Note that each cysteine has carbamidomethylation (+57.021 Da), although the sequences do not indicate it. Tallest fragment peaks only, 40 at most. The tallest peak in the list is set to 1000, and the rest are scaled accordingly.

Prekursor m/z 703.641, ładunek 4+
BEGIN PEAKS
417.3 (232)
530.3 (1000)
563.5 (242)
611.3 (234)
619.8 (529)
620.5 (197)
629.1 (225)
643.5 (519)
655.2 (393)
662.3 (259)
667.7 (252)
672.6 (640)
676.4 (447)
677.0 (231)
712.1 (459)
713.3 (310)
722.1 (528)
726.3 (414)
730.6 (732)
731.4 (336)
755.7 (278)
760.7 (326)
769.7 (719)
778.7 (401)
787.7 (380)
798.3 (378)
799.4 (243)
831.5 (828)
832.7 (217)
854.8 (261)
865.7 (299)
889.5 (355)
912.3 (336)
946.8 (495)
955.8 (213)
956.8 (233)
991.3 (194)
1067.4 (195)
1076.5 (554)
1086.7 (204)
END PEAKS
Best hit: VKAEVQNLGGELIVSGLDSATSLIQAAK (confidence 99%)
Modified residues: none
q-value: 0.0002
Measured neutral mass: 2810.535 Da
Residues the ladder does not order: V1-E11, S15-G16, Q25-K28
Ions assigned: 530.3 = y5, 831.5 = y8, 730.6 = y7, 769.7 = b15++ or b7, 643.5 = y6, 676.4 = b13++, 726.3 = b14++, 787.7 = y16++, 798.3 = b16++, 731.4 = y7 isotope, 912.3 = b18++, 854.8 = b17++, 563.5 = b11++, 956.8 = y20-H2O++, 417.3 = y4, 832.7 = y8 isotope, 955.8 = b19++, 1086.7 = y11-H2O, 991.3 = b20++

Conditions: Organisms in this study: Mus musculus and Rattus norvegicus. The sample: material: brain membrane fraction; treatment: affinity purification with anti-NRX1A; method: Orbitrap Elite, CID top10. Digestion of the proteins employed trypsin. Fragmentation mode: CID. The fragment scans are low resolution (about ±0.5 m/z).